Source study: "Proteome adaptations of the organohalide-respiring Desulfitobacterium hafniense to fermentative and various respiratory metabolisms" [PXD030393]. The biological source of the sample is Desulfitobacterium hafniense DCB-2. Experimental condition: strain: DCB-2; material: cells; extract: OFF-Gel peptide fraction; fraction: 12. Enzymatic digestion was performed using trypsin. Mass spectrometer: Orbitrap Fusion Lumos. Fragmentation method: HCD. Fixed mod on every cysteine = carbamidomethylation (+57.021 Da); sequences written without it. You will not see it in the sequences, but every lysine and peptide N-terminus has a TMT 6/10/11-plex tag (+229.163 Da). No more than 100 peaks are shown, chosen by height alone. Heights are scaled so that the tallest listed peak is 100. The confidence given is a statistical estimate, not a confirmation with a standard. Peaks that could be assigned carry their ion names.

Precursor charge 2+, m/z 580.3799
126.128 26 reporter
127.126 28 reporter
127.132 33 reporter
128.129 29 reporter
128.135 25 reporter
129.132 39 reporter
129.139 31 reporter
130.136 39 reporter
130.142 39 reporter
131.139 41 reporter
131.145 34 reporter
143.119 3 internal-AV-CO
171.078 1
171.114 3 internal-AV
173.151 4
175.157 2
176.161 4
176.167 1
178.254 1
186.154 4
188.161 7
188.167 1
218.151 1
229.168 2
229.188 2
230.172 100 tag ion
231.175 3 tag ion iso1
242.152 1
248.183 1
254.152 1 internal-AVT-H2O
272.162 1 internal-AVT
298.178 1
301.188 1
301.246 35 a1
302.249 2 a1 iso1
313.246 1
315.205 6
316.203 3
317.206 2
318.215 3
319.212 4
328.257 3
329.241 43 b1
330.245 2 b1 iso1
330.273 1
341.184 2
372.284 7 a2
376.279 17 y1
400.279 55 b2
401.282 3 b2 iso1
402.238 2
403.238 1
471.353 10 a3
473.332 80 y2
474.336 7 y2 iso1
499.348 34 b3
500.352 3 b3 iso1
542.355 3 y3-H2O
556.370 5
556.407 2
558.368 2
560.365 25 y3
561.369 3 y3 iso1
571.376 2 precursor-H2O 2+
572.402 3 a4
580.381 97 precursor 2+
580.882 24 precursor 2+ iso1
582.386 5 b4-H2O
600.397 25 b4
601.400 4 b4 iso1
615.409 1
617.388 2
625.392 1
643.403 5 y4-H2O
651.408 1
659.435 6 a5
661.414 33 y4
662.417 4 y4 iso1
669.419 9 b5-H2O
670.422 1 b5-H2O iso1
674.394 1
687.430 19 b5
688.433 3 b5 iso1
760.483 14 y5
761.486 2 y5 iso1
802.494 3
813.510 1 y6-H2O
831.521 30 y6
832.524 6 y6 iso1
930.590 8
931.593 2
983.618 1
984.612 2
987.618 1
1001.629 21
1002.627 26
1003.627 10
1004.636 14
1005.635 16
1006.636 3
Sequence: VAVTSPK, 99%
Intensity explained: 86%; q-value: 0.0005; Measured neutral mass: 1158.745 Da